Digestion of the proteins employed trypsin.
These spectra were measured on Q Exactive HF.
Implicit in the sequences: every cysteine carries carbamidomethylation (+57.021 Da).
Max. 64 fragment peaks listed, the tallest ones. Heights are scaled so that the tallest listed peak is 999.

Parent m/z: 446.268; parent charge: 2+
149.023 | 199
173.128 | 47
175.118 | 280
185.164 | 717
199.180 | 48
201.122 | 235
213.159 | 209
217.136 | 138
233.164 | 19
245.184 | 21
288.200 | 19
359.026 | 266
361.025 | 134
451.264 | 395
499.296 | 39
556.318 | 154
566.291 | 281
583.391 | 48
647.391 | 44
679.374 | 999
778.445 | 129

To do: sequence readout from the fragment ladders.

Precursor neutral mass is 890.521 Da (m/z 446.268, charge state 2+).

We read the y series from the C-terminus, starting from water plus a proton (19.018):
y1 175.118: +156.100 = R
y3 451.264: +276.146 = a mass that would fit L/I + Y
y4 566.291: +115.027 = D
y5 679.374: +113.083 = L/I
y6 778.445: +99.071 = V
Beyond the last y ion, up to the whole peptide (MH+): 113.08 = L/I

Combined: LVLD[276.146]R. These steps give only the mass of each gap. Any L could be I.

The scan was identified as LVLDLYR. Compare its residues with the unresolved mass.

The gap of 276.146 is LY, calculated 276.147.
Total: 890.523 Da calculated, 890.521 Da from the precursor.

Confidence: almost certain
Fragment ions:
* 175.118 = y1
* 185.164 = a2
* 213.159 = b2
* 451.264 = y3
* 566.291 = y4
* 679.374 = y5
* 778.445 = y6